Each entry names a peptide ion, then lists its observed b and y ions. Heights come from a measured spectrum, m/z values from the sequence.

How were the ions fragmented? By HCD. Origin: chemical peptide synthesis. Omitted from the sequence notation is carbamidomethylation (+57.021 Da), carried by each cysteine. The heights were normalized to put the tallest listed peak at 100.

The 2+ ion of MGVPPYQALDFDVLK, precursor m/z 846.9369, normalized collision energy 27
147.113 1 y1
189.069 2 b2
260.197 1 y2
288.138 2 b3
621.361 1 y5
654.845 2 y11 2+
703.372 100 y12 2+
920.509 2 y8
1308.683 4 y11
1405.736 5 y12

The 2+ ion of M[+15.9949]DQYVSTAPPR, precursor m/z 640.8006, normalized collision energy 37
175.119 16 y1
263.070 23 b2
272.172 8 y2
369.224 53 y3
391.128 53 b3
440.262 21 y4
541.309 19 y5
554.192 12 b4
628.341 100 y6
653.260 2 b5
727.410 66 y7
890.473 56 y8
1018.532 16 y9
1133.559 8 y10

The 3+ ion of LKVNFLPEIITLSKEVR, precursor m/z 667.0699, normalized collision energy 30
175.119 5 y1
242.186 2 b2
274.187 14 y2
366.224 2 y6 2+
403.230 5 y3
406.755 3 b7 2+
416.748 9 y7 2+
455.298 16 b4
471.276 6 b8 2+
473.290 14 y8 2+
527.818 5 b9 2+
529.832 7 y9 2+
531.325 5 y4
584.360 2 b10 2+
594.353 2 y10 2+
602.366 8 b5
618.357 26 y5
642.880 100 y11 2+
699.422 29 y12 2+
715.450 21 b6
731.441 20 y6
772.956 34 y13 2+
832.489 49 y7
863.511 2 b15 2+
941.545 28 b8
943.559 4 y16 2+
945.573 28 y8
1054.630 15 b9
1058.657 8 y9
1167.714 2 b10
1187.699 3 y10
1284.752 20 y11
1397.836 2 y12

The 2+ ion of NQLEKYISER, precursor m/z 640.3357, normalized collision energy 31
175.119 18 y1
243.109 94 b2
304.162 4 y2
356.193 32 b3
391.194 26 y3
398.222 6 y6 2+
462.743 1 y7 2+
485.235 12 b4
504.278 30 y4
519.285 21 y8 2+
583.314 18 y9 2+
613.330 1 b5
667.341 76 y5
776.394 8 b6
795.436 63 y6
889.478 6 b7
924.479 100 y7
1037.563 97 y8
1105.552 1 b9
1165.621 1 y9

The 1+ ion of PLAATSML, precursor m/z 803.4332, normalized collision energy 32
211.144 53 b2
263.142 13 y2
282.181 100 b3
350.174 5 y3
353.218 57 b4
451.222 4 y4
454.266 18 b5
541.298 15 b6
672.339 4 b7

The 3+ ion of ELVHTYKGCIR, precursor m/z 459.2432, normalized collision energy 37
175.119 21 y1
224.620 2 y3 2+
240.134 2 b4 2+
243.134 8 b2
288.203 13 y2
317.179 10 y5 2+
398.710 4 y6 2+
448.234 13 y3
449.234 12 y7 2+
479.261 1 b4
505.255 100 y4
517.764 18 y8 2+
567.298 3 y9 2+
633.350 34 y5
796.413 26 y6
897.461 32 y7

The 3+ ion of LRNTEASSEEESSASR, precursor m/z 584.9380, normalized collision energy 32
175.119 9 y1
254.130 2 y5 2+
262.151 18 y2
270.192 3 b2
307.666 5 b5 2+
333.188 22 y3
343.185 8 b6 2+
386.701 5 b7 2+
420.220 43 y4
485.283 4 b4
494.738 2 b9 2+
507.252 100 y5
559.260 3 b10 2+
614.326 41 b5
636.295 86 y6
685.363 47 b6
765.337 82 y7
772.395 39 b7
859.427 27 b8
894.380 22 y8
981.412 16 y9
988.469 39 b9
1068.444 5 y10
1117.512 19 b10

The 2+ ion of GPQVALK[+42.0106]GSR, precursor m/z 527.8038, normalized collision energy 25
155.081 10 b2
175.119 4 y1
262.151 5 y2
283.140 28 b3
319.172 32 y3
382.208 26 b4
450.767 5 y8 2+
453.246 19 b5
489.278 29 y4
499.293 11 y9 2+
566.330 13 b6
602.362 40 y5
673.399 100 y6
736.435 15 b7
772.468 59 y7
793.457 2 b8
880.489 2 b9
900.526 22 y8

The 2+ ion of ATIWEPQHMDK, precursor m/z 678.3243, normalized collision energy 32
147.113 7 y1
173.092 15 b2
262.140 12 y2
286.176 2 b3
378.179 4 y6 2+
393.180 6 y3
472.255 8 b4
530.239 22 y4
535.740 8 y8 2+
592.282 4 y9 2+
601.298 3 b5
658.298 4 y5
755.350 100 y6
884.393 20 y7
1070.472 46 y8
1183.556 7 y9

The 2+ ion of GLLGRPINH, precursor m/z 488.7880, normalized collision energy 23
156.077 92 y1
171.113 22 b2
270.120 22 y2
284.197 9 b3
347.193 9 y6 2+
403.735 70 y7 2+
460.277 11 y8 2+
497.319 25 b5
636.358 5 y5
693.379 62 y6
707.456 24 b7
806.463 51 y7
821.499 100 b8

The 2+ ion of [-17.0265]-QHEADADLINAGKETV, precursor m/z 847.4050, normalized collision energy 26
118.086 4 y1
219.134 12 y2
249.098 60 b2
348.177 6 y3
378.141 71 b3
449.178 45 b4
476.271 13 y4
488.722 2 b9 2+
533.293 43 y5
564.205 73 b5
581.262 3 b11 2+
604.330 32 y6
609.773 1 b12 2+
635.242 35 b6
673.820 3 b13 2+
718.373 79 y7
738.342 70 b14 2+
750.269 100 b7
788.866 54 b15 2+
831.457 33 y8
863.353 81 b8
944.541 24 y9
976.437 51 b9
1059.568 23 y10
1090.480 27 b10
1130.605 24 y11
1161.517 29 b11
1218.539 12 b12
1245.632 24 y12
1316.669 20 y13
1346.634 7 b13
1445.712 13 y14
1475.676 3 b14